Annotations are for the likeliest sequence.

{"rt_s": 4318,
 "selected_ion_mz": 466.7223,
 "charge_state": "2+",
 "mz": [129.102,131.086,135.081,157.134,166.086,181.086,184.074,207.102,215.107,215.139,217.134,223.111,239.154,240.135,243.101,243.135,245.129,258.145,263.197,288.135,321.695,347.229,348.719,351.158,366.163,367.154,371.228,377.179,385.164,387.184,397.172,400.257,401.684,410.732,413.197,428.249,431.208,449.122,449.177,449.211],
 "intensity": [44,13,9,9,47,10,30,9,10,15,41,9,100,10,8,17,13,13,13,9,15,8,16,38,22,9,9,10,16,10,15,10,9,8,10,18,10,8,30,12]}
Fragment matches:
mz,ion
166.086,y1
223.111,y2
449.211,y4
258.145,b2
387.184,b3
240.135,b2-H2O
Best match: KEEPEPGF
ID confidence: fairly confident
Modified residues: none
Formula: C42H61N9O15
Calculated mass: 931.4287 Da
Precursor mass error: +1.4 ppm
Cleavages seen: 5 of 7
Organism: Homo sapiens
Observed mass: 931.430 Da
Stretches of unproven order: K1-E2, E5-P6

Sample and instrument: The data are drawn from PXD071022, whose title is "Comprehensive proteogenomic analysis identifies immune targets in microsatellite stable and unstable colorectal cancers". Organism: Homo sapiens. Sample conditions: material: primary tumor tissue (rectum); clinical group: rectum adenocarcinoma; extract: HLA class I peptides (W6/32 immunoprecipitation). The peptides went into the measurement without being digested by a protease. Acquisition instrument: Orbitrap Ascend.